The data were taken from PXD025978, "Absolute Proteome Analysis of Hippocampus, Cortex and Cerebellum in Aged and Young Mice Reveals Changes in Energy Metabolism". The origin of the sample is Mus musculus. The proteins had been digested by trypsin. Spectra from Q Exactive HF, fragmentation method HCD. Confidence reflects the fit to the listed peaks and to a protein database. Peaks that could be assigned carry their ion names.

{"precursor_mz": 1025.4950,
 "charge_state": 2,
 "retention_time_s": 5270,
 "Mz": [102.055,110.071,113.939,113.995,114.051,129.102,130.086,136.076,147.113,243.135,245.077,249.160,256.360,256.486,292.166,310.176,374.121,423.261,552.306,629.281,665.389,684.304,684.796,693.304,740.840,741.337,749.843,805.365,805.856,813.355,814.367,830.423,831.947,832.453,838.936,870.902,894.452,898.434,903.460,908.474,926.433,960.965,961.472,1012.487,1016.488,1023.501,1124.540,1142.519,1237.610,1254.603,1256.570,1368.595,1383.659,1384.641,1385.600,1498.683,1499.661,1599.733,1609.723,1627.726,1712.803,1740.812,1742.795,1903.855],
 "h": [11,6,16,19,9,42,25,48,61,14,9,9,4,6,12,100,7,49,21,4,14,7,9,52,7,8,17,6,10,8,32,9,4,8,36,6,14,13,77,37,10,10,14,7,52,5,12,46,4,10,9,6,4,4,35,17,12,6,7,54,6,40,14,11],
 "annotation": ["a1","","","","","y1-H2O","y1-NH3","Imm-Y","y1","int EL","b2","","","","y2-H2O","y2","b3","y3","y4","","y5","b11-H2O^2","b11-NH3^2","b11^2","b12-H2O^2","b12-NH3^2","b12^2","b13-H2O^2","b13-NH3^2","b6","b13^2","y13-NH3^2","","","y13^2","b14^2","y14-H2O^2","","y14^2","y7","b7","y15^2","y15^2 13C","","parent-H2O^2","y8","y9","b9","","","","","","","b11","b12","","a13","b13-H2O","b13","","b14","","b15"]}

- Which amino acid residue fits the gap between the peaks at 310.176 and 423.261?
  gap=113.085; residue=leucine or isoleucine (L/I); residue mass=113.084

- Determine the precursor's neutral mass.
  Result 2048.975 Da; calc: (m/z − 1.00728) × 2.

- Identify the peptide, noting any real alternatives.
  EDEPWRITDNELELYK
ID confidence: 0.99
Competing matches: nothing close

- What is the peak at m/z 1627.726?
  m/z 1627.726, ion b13, the first 13 residues (EDEPWRITDNELE), charge 1+.

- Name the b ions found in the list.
  b2, b3, b6, b7, b9, b11, b12, b13, b14 and b15.